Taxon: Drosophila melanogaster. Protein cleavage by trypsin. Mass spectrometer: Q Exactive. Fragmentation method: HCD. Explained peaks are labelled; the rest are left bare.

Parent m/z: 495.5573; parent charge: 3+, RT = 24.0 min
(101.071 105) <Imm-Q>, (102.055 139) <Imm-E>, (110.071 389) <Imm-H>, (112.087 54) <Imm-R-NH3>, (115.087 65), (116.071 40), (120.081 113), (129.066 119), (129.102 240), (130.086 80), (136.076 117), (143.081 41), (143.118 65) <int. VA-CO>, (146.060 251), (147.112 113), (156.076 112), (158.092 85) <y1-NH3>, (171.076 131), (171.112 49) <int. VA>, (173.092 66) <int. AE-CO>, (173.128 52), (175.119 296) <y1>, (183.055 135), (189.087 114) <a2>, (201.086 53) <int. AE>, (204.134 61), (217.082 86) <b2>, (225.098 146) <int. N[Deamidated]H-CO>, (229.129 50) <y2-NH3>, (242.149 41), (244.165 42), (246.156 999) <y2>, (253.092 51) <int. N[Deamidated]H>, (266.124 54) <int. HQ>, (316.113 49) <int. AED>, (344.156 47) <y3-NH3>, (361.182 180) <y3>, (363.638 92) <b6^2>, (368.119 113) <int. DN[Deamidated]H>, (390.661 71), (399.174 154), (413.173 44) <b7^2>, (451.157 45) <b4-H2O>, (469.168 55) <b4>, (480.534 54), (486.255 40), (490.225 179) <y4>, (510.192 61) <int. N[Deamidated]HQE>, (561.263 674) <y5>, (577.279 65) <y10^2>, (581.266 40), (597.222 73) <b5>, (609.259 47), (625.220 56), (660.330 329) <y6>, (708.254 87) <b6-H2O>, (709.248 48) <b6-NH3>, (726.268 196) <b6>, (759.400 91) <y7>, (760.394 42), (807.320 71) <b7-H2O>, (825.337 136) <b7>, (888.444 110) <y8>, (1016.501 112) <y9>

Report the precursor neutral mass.
With 1.00728 as the proton mass, (m/z − 1.00728) × 3 = 1483.650 Da.

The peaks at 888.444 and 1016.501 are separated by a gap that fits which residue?
They sit 128.057 apart, and that matches glutamine (Q) (residue mass 128.059).

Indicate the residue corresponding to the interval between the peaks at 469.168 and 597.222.
The distance between the peaks is 128.054, which fits the residue mass of glutamine (Q), 128.059.

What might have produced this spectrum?
TDN[Deamidated]HQEVVAEDAR (0.98)

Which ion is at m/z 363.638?
At m/z 363.638: b6^2, corresponding to the first 6 residues (TDNHQE), charge 2+.

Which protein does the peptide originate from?
Pre-mRNA-splicing factor Syf2 (Syf2, Q9V5Q4), residues 30 to 42.

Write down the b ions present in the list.
b2, b4, b5, b6 and b7.

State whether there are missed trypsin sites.
Count: 0.